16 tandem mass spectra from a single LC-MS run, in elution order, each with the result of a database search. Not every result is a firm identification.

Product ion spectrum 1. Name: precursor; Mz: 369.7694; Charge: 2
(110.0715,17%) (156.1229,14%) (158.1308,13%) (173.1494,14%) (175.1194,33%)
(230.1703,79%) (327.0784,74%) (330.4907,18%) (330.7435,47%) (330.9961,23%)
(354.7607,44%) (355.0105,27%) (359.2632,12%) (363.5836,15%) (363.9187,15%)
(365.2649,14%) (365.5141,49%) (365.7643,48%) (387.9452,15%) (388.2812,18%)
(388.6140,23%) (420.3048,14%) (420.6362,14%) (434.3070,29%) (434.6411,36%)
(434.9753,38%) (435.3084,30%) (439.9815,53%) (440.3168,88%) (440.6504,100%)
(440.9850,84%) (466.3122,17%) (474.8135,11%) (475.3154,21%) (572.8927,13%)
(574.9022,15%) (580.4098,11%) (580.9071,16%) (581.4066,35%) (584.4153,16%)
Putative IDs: unidentified
Measured neutral mass: 737.524 Da

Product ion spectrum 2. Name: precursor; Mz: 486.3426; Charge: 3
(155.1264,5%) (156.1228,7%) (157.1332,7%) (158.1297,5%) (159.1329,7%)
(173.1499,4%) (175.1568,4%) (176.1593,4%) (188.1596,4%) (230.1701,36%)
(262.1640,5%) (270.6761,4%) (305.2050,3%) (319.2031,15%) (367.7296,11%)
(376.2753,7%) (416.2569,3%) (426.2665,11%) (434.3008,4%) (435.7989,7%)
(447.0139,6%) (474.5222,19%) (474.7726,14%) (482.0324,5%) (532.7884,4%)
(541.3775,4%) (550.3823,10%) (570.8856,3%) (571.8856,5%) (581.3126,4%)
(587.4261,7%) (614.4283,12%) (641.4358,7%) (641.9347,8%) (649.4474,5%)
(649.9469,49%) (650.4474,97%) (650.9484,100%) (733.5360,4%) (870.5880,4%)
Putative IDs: none found
Measured neutral mass: 1456.006 Da

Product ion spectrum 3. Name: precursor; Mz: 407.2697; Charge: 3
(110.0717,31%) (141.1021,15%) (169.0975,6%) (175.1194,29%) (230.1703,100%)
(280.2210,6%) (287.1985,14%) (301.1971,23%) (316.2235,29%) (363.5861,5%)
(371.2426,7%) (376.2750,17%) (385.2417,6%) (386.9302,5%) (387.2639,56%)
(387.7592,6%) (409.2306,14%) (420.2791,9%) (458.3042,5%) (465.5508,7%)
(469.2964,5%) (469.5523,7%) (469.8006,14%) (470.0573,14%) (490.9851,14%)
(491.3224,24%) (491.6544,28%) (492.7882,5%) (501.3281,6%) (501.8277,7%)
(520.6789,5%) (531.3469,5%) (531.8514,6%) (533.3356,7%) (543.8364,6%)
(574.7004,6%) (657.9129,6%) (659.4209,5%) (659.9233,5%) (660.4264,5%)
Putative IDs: not identified
Measured neutral mass: 1218.787 Da

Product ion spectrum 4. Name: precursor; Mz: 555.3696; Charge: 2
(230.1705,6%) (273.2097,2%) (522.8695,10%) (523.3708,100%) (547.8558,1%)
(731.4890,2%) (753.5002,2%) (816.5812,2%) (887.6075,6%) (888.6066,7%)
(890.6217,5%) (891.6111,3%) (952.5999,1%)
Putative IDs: unknown
Measured neutral mass: 1108.725 Da

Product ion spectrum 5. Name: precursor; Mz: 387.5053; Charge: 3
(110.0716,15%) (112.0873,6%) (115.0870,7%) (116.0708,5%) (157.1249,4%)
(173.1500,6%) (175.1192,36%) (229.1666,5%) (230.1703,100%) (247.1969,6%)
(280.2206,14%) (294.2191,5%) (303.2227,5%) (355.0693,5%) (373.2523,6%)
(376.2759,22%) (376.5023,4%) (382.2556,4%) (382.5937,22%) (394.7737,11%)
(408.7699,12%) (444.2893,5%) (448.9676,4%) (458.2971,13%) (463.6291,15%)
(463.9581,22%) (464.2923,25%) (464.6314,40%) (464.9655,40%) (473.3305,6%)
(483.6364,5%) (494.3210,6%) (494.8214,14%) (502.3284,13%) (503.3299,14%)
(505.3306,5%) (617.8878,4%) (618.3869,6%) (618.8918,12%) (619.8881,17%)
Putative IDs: not identified
Measured neutral mass: 1159.494 Da

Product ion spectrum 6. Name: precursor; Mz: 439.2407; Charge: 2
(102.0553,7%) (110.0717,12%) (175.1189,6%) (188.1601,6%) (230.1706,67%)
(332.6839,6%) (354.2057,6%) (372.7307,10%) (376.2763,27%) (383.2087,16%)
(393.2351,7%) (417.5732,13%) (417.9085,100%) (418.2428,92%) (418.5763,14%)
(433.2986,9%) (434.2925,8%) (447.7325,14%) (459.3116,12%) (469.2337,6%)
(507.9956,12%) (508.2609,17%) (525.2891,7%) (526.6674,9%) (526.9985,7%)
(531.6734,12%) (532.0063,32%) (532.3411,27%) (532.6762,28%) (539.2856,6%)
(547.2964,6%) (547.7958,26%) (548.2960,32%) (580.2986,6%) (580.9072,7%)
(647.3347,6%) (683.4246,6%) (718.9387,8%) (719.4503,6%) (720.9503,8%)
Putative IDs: unassigned
Measured neutral mass: 876.467 Da

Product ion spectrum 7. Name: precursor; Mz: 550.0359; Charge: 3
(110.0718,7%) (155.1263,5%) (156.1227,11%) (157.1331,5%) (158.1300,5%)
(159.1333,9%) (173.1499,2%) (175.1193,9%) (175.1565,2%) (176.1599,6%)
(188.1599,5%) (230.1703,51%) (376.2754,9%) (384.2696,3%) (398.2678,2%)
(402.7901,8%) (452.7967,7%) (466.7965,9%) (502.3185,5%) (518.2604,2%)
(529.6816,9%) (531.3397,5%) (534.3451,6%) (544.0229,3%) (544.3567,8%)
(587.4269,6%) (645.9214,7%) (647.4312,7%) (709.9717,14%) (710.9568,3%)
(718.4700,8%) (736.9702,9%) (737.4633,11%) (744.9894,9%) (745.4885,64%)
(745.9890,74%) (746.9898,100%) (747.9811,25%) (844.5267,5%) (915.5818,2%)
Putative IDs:
1. [TMT6plex]-K[TMT6plex]DAAAK[TMT6plex]K[TMT6plex] [0.25]
2. [TMT6plex]-GK[TMT6plex]AEAK[TMT6plex]K[TMT6plex] [0.20]
3. something unlisted [0.55]
Another sequence also explains some of the peaks.
Measured neutral mass: 1647.086 Da
Fragment annotation for the first candidate:
m/z 230.1703: cleaved tag
m/z 376.2754: y1
m/z 402.7901: y3(2+)
m/z 531.3397: y6(2+)
m/z 544.3567: parent-NH3(3+)
m/z 587.4269: b1
m/z 745.4885: a3
m/z 844.5267: b4

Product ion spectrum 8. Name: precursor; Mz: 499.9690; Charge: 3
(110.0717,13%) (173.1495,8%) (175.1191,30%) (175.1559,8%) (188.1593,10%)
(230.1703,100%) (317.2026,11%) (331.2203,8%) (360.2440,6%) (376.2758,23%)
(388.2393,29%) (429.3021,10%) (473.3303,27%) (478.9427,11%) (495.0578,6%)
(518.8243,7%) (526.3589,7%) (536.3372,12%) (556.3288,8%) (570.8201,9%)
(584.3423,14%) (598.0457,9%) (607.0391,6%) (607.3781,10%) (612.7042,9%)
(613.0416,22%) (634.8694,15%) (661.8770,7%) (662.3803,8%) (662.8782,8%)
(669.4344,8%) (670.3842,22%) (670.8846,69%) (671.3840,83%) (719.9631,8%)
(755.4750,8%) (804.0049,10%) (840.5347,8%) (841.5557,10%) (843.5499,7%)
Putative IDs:
1. [TMT6plex]-TMSSK[TMT6plex]EK[TMT6plex] [0.55]
2. something unlisted [0.45]
Measured neutral mass: 1496.885 Da
Fragment annotation:
m/z 230.1703: cleaved tag
m/z 331.2203: b1
m/z 376.2758: y1
m/z 518.8243: y5(2+)
m/z 584.3423: y6(2+)

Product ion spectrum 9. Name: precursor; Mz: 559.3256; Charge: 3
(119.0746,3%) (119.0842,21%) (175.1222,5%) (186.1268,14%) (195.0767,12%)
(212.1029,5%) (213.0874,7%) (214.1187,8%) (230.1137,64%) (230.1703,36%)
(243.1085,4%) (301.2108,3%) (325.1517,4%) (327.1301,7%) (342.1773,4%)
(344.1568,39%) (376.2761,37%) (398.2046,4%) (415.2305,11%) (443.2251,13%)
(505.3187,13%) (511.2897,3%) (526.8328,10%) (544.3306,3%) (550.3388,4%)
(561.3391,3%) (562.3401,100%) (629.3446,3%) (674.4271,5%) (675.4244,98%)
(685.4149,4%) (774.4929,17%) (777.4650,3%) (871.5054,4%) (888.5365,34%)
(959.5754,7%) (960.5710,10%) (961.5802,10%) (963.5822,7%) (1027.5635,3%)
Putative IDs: not identified
Measured neutral mass: 1674.955 Da

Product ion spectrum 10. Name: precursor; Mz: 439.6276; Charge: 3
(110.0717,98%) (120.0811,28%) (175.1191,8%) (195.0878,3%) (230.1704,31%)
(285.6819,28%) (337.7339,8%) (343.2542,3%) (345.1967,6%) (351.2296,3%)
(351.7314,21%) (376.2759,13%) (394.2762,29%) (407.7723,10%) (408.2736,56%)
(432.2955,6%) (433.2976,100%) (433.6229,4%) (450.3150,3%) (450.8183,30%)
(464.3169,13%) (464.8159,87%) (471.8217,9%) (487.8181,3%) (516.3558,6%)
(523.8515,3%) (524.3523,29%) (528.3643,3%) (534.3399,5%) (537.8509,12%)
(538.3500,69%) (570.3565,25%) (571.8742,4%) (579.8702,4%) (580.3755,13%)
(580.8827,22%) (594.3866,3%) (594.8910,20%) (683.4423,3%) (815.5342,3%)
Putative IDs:
1. [TMT6plex]-LLK[TMT6plex]ELSR [0.45]
2. something unlisted [0.55]
Measured neutral mass: 1315.861 Da
Fragment annotation:
m/z 175.1191: y1
m/z 230.1704: cleaved tag
m/z 343.2542: b1
m/z 433.6229: parent-H2O(3+)
m/z 471.8217: b4(2+)
m/z 487.8181: y6(2+)
m/z 528.3643: b5(2+)
m/z 571.8742: b6(2+)

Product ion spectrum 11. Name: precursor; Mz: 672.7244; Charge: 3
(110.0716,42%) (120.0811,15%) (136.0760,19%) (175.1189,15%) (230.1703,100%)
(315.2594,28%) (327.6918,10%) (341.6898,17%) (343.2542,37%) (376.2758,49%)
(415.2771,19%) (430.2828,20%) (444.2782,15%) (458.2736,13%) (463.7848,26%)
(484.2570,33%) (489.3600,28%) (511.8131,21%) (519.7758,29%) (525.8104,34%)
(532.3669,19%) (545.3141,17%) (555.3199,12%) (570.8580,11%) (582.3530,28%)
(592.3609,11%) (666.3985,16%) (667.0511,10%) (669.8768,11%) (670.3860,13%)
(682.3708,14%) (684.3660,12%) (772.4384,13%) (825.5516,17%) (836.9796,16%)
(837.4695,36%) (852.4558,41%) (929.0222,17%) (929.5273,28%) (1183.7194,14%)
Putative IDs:
1. [TMT6plex]-IPETYPFNPPK[TMT6plex]VR [0.50]
2. [TMT6plex]-K[TMT6plex]NWYLPAPEVSPR picked at isotope +1 [0.20]
3. something unlisted [0.30]
Another sequence also explains some of the peaks.
Measured neutral mass: 2015.151 Da
Fragment annotation for the first candidate:
m/z 120.0811: immonium F
m/z 136.0760: immonium Y
m/z 175.1189: y1
m/z 230.1703: cleaved tag
m/z 315.2594: a1
m/z 343.2542: b1
m/z 592.3609: y8(2+)
m/z 667.0511: parent-NH3(3+)
m/z 825.5516: y5
m/z 837.4695: y12(2+)
m/z 1183.7194: y8

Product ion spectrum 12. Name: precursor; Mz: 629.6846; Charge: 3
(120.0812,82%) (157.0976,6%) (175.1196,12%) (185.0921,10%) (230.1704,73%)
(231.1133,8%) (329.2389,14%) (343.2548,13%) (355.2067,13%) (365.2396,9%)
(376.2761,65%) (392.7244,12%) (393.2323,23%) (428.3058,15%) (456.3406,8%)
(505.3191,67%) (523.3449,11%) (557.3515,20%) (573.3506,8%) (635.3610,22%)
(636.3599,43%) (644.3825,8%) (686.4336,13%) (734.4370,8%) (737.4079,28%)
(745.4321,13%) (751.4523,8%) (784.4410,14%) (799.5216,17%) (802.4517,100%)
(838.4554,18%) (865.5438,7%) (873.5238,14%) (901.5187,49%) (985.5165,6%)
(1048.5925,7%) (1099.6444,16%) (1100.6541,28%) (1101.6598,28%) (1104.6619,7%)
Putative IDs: not identified
Measured neutral mass: 1886.032 Da

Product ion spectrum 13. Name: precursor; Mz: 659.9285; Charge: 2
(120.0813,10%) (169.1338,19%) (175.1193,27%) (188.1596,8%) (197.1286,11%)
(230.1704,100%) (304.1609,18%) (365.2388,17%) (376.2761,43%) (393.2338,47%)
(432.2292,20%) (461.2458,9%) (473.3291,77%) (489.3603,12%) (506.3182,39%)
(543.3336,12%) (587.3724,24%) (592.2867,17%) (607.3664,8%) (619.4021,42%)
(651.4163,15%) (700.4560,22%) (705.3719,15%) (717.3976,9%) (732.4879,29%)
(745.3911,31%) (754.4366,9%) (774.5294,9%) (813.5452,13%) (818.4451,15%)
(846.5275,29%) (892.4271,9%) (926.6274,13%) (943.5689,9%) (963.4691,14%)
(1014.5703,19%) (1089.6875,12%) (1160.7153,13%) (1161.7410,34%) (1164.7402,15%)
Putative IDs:
1. [TMT6plex]-YLLLNPK[TMT6plex] [0.95]
Modified residues: a TMT 6/10/11-plex tag on the N-terminus and a TMT 6/10/11-plex tag on K7
Formula: C58[13C]8H109N11[15N]2O14
Error: -0.1 ppm
Bonds covered: 6 of 6
Measured neutral mass: 1317.842 Da
Fragment annotation:
m/z 230.1704: cleaved tag
m/z 365.2388: a1
m/z 376.2761: y1
m/z 393.2338: b1
m/z 473.3291: y2
m/z 506.3182: b2
m/z 587.3724: y3
m/z 619.4021: b3
m/z 651.4163: parent-NH3(2+)
m/z 700.4560: y4
m/z 732.4879: b4
m/z 813.5452: y5
m/z 846.5275: b5
m/z 926.6274: y6

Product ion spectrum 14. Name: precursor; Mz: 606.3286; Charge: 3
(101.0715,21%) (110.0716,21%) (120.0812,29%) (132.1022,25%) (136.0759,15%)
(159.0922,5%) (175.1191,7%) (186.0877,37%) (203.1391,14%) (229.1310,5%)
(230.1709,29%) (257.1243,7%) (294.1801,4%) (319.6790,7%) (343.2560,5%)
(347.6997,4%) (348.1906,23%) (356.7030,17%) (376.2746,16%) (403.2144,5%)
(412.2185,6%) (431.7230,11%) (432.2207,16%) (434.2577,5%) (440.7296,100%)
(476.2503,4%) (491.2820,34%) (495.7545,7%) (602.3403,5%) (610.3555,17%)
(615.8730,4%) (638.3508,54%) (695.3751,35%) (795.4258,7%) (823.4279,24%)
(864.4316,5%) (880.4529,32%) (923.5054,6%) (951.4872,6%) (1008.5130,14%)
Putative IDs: unknown
Measured neutral mass: 1815.964 Da

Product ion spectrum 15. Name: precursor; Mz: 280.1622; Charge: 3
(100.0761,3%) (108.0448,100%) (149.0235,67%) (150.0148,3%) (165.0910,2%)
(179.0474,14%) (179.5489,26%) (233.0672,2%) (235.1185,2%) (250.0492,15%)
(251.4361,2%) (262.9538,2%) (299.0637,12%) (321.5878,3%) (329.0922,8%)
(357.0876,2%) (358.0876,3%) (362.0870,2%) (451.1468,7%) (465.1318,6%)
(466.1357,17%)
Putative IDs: no reliable match
Measured neutral mass: 837.465 Da

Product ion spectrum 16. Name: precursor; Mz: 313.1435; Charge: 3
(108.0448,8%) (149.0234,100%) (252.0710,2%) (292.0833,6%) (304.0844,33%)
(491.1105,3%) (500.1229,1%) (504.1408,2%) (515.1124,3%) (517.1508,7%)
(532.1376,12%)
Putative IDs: no reliable match
Measured neutral mass: 936.409 Da

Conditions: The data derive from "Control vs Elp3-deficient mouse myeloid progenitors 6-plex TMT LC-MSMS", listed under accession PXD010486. Taxonomy: Mus musculus. The sample: material: bone marrow myeloid progenitor cells (Lineage- Sca1- Kit+); genotypes mixed: control (Elp3 floxed) and Elp3-deficient (Elp3 floxed vav-iCre), 3 each. Proteins were proteolysed with trypsin. Tandem mass spectra were obtained on Q Exactive.